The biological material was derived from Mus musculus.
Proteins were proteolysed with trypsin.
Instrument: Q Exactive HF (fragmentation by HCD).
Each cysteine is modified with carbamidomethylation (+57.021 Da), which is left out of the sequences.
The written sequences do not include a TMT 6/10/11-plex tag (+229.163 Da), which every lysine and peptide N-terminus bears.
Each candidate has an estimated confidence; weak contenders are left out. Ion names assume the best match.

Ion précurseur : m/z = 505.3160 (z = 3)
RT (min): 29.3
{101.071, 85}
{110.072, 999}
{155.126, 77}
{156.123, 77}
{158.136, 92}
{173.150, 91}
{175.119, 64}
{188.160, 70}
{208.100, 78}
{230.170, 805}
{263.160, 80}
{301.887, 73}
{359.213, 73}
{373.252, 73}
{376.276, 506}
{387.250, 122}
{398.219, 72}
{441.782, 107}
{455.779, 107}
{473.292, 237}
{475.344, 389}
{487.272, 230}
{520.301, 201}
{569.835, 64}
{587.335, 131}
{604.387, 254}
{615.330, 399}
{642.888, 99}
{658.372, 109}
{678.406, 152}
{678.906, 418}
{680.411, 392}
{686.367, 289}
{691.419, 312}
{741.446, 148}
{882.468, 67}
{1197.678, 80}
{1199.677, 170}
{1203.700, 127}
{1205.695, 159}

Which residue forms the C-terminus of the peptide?
Lysine, written K.

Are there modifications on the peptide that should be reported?
No, none.

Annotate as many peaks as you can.
y1 +K at 376.276, y2 +V at 475.344, y3 +E at 604.387, y4 +H at 741.446, b3²⁺ +GKE at 387.250, b4²⁺ +H at 455.779, b5²⁺ +E at 520.301, b6²⁺ +V at 569.835, immonium H at 110.072, whole tag at 230.170

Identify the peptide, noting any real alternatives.
GKEHEVK (prob. 98%)